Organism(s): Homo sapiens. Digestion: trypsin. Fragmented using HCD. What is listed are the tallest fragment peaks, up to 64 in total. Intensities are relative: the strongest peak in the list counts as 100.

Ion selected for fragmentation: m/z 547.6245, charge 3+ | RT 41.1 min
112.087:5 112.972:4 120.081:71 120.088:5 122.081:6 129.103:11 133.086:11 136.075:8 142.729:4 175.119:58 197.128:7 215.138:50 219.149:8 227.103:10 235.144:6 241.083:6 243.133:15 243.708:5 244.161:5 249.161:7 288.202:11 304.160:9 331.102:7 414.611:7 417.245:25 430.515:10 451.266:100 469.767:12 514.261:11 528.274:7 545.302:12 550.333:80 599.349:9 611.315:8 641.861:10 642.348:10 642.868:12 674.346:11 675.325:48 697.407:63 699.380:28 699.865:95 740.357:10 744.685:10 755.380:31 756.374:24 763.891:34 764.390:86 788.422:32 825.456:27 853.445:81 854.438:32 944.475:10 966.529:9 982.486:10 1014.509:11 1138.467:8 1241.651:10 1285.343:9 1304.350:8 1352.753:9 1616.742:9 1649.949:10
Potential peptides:
1. IEDRLPELEQ[+0.9840]LER | 0.50
2. IEDRLPELEQLER as its M+1 isotope | 0.40
Deamidation and a 13C precursor both add about 1 Da.
Source protein: U3 small nucleolar RNA-associated protein 6 homolog (UTP6, Q9NYH9)
Location: 9-21
Taxon: Homo sapiens
Measured neutral mass: 1639.852 Da
Annotated peaks, taking the likeliest candidate:
- 112.087: imm(R-NH3)
- 175.119: y1
- 215.138: a2
- 227.103: int PE
- 243.133: b2
- 304.160: y2
- 417.245: y3
- 514.261: b4
- 528.274: y4-H2O
- 642.348: y10++
- 675.325: y5
- 699.865: y11++
- 755.380: y12-H2O++
- 764.390: y12++
- 788.422: y6
- 853.445: b7
- 966.529: b8
- 1014.509: y8